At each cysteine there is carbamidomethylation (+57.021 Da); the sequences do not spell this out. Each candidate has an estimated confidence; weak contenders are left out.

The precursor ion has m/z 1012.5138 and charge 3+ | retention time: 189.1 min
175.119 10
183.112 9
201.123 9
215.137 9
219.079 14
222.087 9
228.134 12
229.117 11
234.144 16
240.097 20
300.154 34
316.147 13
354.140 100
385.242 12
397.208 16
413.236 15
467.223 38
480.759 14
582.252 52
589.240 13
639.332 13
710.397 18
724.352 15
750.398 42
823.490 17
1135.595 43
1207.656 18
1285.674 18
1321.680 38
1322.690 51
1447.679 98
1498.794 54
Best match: (pyro)-QQNLDLAPLLGSELIPADKPQFCEVEK - uncertain
Measured neutral mass: 3034.520 Da
Fragment annotation: 1447.679: y12 | 724.352: y12²⁺ | 1135.595: y20²⁺ | 240.097: b2 | 354.140: b3 | 467.223: b4 | 582.252: b5 | 222.087: b2-H2O | 201.123: internal LD-CO | 228.134: internal NL | 229.117: internal LD | 300.154: internal DLA | 397.208: internal DLAP | 413.236: internal LDLA

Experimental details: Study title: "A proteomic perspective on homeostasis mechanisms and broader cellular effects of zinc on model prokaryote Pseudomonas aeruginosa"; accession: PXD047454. Derived from Pseudomonas aeruginosa PAO1. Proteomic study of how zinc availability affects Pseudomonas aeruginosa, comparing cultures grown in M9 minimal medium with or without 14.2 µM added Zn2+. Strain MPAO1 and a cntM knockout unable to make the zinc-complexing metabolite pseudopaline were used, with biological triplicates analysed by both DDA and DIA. Recorded for this sample: material: cells; medium: M9 minimal medium; time: 16 h (mid-log phase). Proteolytic enzyme: trypsin. The instrument in this experiment was Q Exactive.